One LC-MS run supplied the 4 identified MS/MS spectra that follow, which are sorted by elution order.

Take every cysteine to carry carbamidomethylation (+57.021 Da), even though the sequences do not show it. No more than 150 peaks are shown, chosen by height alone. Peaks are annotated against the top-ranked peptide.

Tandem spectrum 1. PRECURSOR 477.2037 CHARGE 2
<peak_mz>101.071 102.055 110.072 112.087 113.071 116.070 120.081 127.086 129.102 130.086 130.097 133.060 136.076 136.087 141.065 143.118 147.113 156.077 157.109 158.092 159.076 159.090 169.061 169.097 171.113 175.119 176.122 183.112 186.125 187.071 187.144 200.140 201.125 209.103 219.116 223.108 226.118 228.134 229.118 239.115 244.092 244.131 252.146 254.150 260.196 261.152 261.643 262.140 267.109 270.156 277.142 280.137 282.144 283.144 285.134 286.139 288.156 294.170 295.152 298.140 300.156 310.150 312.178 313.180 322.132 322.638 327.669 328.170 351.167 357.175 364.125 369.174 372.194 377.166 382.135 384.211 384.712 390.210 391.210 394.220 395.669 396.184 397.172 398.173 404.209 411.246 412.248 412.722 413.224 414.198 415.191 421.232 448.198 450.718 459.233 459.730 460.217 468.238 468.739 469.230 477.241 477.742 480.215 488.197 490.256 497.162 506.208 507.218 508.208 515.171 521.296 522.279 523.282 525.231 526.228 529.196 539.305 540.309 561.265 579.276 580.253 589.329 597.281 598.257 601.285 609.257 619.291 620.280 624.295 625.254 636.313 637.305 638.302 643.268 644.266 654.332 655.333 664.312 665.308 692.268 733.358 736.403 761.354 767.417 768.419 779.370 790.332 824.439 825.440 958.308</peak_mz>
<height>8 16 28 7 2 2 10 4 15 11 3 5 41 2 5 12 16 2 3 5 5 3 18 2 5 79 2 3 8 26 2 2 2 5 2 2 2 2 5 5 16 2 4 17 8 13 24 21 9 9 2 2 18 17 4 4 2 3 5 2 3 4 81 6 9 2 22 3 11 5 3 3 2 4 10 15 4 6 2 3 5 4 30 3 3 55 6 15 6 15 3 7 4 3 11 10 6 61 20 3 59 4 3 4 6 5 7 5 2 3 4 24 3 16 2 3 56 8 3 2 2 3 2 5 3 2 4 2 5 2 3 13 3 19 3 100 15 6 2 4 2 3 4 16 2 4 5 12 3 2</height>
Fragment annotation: y1 = 147.113, y2 = 262.140, y3 = 377.166, y4 = 506.208, y5 = 643.268, y6 = 790.332, y6^2+ = 395.669, b3 = 448.198, b5 = 692.268, y1-H2O = 129.102, y1-NH3 = 130.086, y2-H2O = 244.131, y4-H2O = 488.197, y5-H2O = 625.254, a2 = 283.144, imm(E) = 102.055, imm(H) = 110.072, imm(F) = 120.081, imm(Y) = 136.076, y5 isotope = 644.266
Likeliest peptide: YFHEDDK
Certainty: 0.90
Modifications: none
Calculated monoisotopic mass: 952.3927 Da
Intensity explained: 16%
Observed mass: 952.393 Da
Order not fixed by the main ion series: none

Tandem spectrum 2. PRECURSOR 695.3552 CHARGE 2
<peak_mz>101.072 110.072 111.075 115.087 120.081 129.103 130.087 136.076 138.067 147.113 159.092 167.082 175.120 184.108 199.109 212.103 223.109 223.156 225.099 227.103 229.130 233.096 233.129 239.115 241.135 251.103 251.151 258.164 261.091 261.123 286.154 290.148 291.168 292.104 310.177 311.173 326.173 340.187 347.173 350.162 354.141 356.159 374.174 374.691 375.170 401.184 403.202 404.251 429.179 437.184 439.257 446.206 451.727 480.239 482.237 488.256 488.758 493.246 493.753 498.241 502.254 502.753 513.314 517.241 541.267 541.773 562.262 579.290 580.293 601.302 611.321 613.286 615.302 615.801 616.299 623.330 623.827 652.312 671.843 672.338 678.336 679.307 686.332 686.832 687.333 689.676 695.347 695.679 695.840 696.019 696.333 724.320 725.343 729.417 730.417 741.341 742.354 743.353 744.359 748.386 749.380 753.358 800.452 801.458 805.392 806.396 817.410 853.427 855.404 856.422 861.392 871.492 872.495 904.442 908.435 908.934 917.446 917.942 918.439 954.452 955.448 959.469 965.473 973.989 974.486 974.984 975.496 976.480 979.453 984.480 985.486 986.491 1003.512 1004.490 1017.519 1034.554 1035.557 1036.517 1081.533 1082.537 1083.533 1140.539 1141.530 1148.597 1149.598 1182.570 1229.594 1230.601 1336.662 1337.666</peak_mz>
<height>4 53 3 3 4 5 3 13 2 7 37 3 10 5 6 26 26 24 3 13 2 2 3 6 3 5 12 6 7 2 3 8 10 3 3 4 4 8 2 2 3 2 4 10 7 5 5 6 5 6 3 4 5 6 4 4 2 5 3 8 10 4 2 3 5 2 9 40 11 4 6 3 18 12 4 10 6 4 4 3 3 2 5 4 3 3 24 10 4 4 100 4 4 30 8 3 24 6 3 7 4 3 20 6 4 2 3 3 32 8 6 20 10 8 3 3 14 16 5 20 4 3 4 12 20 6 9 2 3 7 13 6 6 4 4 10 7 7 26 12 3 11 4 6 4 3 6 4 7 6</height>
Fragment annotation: y1 = 147.113, y3 = 291.168, y4 = 404.251, y7 = 729.417, y8 = 800.452, y9 = 871.492, y10 = 1034.554, y11 = 1148.597, y12^2+ = 623.330, b4 = 356.159, y1-H2O = 129.103, y1-NH3 = 130.087, y10-NH3 = 1017.519, b11-H2O = 1081.533, imm(Y) = 136.076, y12^2+ isotope = 623.827, y7 isotope = 730.417, y8 isotope = 801.458, y9 isotope = 872.495, y10 isotope = 1035.557, b11-H2O isotope = 1082.537, b11-H2O 2nd isotope = 1083.533, y11 isotope = 1149.598
Likeliest peptide: GSPNYAAPEVISGK
Certainty: 0.99
Modifications: none
Calculated monoisotopic mass: 1388.6936 Da
Intensity explained: 18%
Observed mass: 1388.696 Da
Order not fixed by the main ion series: G1-S2, P8-V10, S12-G13

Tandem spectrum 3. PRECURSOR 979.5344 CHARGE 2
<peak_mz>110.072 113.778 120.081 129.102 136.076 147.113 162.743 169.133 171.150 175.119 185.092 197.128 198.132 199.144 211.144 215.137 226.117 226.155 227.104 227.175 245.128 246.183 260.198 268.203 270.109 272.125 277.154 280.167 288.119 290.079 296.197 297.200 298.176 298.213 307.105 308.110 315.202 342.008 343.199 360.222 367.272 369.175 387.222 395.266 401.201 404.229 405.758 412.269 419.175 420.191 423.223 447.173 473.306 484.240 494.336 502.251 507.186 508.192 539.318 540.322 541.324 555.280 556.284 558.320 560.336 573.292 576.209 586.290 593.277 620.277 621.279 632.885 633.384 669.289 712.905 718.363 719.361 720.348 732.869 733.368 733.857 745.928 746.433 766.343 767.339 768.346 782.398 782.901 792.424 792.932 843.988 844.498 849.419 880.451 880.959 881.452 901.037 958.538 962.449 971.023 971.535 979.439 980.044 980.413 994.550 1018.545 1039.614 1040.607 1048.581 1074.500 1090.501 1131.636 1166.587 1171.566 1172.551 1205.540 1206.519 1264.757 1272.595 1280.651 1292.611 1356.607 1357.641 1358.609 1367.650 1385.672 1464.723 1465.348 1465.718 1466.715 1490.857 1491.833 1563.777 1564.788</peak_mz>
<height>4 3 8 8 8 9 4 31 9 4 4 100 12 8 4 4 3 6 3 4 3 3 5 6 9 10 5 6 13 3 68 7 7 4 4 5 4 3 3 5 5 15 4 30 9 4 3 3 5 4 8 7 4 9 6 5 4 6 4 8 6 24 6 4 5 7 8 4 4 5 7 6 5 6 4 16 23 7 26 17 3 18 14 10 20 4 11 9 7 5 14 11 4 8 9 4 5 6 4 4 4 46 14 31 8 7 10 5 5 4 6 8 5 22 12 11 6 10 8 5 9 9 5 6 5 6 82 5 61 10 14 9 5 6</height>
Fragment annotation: y1 = 147.113, y2 = 260.198, y8 = 994.550, y9^2+ = 555.280, y10 = 1166.587, y11 = 1280.651, y12 = 1367.650, y13 = 1464.723, y13^2+ = 732.869, y14 = 1563.777, y14^2+ = 782.398, y16^2+ = 880.451, b2 = 199.144, b3 = 296.197, b4 = 395.266, b5 = 494.336, y1-H2O = 129.102, a2 = 171.150, a3 = 268.203, a4 = 367.272, p-NH3^2+ = 971.023, imm(Y) = 136.076, b3 isotope = 297.200, y13^2+ isotope = 733.368, y14^2+ isotope = 782.901, y16^2+ isotope = 880.959, y13 isotope = 1465.718, y13 2nd isotope = 1466.715, y14 isotope = 1564.788
Likeliest peptide: VVPVVPSNGDYLTLEDIK
Certainty: 0.99
Modifications: none
Calculated monoisotopic mass: 1957.0408 Da
Intensity explained: 34%
Observed mass: 1957.054 Da
Order not fixed by the main ion series: Y11-D16

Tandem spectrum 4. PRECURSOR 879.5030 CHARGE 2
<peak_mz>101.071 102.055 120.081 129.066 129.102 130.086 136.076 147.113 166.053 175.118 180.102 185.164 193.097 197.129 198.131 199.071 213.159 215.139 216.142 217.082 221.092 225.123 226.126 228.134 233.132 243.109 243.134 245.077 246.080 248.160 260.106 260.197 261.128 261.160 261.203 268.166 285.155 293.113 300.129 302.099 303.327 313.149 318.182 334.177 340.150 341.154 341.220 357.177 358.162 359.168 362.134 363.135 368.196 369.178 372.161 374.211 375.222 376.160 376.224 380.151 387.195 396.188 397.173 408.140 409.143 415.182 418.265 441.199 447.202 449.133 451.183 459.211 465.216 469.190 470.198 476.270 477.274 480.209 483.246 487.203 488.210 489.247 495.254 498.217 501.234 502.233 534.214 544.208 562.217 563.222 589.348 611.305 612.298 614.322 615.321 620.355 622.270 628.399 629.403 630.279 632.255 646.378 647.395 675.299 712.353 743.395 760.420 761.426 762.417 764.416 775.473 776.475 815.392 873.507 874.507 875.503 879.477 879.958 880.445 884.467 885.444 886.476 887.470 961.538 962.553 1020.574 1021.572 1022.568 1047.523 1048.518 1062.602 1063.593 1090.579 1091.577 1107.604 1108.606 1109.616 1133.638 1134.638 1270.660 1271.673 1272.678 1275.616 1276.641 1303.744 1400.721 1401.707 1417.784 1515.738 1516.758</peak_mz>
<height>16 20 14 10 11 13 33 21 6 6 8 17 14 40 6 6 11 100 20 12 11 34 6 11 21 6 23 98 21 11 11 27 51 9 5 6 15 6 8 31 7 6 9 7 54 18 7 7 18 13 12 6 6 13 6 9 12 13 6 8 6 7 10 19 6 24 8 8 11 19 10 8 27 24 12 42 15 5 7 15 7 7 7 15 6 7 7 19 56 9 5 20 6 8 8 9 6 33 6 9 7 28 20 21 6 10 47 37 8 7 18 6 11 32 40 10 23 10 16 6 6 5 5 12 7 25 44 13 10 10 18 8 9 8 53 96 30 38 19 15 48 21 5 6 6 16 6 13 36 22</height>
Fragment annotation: y1 = 147.113, y2 = 248.160, y4 = 418.265, y6 = 628.399, y7 = 775.473, y8 = 961.538, y9 = 1062.602, y10 = 1133.638, y12 = 1303.744, y13 = 1417.784, b2 = 213.159, b3 = 341.220, y1-H2O = 129.102, y1-NH3 = 130.086, y14-H2O^2+ = 764.416, b5-NH3 = 495.254, a2 = 185.164, imm(Q) = 101.071, imm(F) = 120.081, y6 isotope = 629.403, y7 isotope = 776.475, y10 isotope = 1134.638
Likeliest peptide: LVQNGIATWFPLAVTK
Certainty: 0.90
Modifications: none
Calculated monoisotopic mass: 1756.9876 Da
Intensity explained: 12%
Observed mass: 1756.991 Da
Order not fixed by the main ion series: L1-V2, G5-I6, P11-L12, A13-V14

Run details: Digestion: trypsin. Fragmentation mode: HCD.